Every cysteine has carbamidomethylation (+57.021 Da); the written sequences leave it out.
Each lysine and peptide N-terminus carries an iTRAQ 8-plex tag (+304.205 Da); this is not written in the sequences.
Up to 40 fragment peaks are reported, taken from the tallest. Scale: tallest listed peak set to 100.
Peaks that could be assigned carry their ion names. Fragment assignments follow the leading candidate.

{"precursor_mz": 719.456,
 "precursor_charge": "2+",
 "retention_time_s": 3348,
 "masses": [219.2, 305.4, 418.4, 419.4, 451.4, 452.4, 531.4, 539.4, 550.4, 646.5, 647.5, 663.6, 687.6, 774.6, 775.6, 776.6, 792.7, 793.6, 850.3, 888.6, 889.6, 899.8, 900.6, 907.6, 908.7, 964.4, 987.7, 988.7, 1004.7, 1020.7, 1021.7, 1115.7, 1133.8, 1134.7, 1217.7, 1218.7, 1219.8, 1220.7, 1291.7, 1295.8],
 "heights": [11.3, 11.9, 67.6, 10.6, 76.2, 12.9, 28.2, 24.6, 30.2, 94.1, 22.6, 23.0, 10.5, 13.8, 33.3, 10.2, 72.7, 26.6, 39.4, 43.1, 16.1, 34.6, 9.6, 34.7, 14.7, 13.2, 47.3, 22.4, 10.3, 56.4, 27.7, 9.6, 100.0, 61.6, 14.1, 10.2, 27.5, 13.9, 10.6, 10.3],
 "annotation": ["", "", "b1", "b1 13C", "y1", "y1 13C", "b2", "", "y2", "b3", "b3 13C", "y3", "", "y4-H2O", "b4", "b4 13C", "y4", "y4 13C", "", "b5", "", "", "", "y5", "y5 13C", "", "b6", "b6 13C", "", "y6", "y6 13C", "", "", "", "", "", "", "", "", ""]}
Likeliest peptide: LLDELVK
Assignment confidence: high, 99%
Modifications: only the fixed ones
Formula: C52[13C]14H116N14[15N]2O18
Matched intensity: 64%
Cleavages seen: 6 of 6
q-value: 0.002

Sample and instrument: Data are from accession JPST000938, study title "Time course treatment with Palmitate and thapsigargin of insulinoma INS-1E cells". Biological source: Rattus rattus. Conditions of this sample: material: INS-1E insulinoma cells; strain: INS-1E. Protein digestion was performed with trypsin. Recorded with CID fragmentation (instrument: LTQ Orbitrap Velos). MS2 resolution: low (0.5 m/z tolerance).